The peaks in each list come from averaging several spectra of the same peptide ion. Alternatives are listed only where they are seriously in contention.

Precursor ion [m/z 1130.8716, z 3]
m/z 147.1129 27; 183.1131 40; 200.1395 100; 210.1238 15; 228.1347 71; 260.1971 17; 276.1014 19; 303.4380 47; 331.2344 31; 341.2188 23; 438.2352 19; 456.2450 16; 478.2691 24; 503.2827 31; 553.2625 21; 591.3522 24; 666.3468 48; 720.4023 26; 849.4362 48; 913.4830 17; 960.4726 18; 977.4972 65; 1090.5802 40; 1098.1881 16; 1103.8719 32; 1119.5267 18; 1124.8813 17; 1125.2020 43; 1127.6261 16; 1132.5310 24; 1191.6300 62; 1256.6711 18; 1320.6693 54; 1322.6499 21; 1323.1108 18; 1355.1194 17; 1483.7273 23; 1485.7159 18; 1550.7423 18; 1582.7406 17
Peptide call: QVLDNLTM[+15.9949]EKSDLEM[+15.9949]QYETLQEELM[+15.9949]ALK [99%]
Monoisotopic mass: 3389.5928 Da; Explained intensity: 73%; Backbone bonds with an ion: 15 of 27; Residues whose order the peaks leave open: Q1-V2, N5-Q16
Identified fragments:
m/z 147.1129 27 "y1"; 183.1131 40 "n/a"; 200.1395 100 "a2"; 210.1238 15 "b2-H2O"; 228.1347 71 "b2"; 260.1971 17 "y2"; 276.1014 19 "int(M[+15.9949]Q)"; 303.4380 47 "n/a"; 331.2344 31 "y3"; 341.2188 23 "b3"; 438.2352 19 "b4-H2O"; 456.2450 16 "b4"; 478.2691 24 "y4"; 503.2827 31 "n/a"; 553.2625 21 "b5-NH3"; 591.3522 24 "y5"; 666.3468 48 "b6-NH3"; 720.4023 26 "y6"; 849.4362 48 "y7"; 913.4830 17 "n/a"; 960.4726 18 "y8-NH3"; 977.4972 65 "y8"; 1090.5802 40 "y9"; 1098.1881 16 "n/a"; 1103.8719 32 "n/a"; 1119.5267 18 "n/a"; 1124.8813 17 "n/a"; 1125.2020 43 "p-NH3³⁺"; 1127.6261 16 "y10-CH4SO"; 1132.5310 24 "n/a"; 1191.6300 62 "y10"; 1256.6711 18 "y11-CH4SO"; 1320.6693 54 "y11"; 1322.6499 21 "n/a"; 1323.1108 18 "n/a"; 1355.1194 17 "n/a"; 1483.7273 23 "y12"; 1485.7159 18 "b13-H2O"; 1550.7423 18 "n/a"; 1582.7406 17 "n/a"

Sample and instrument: Origin (species): Escherichia coli. Fragment ions were generated by HCD.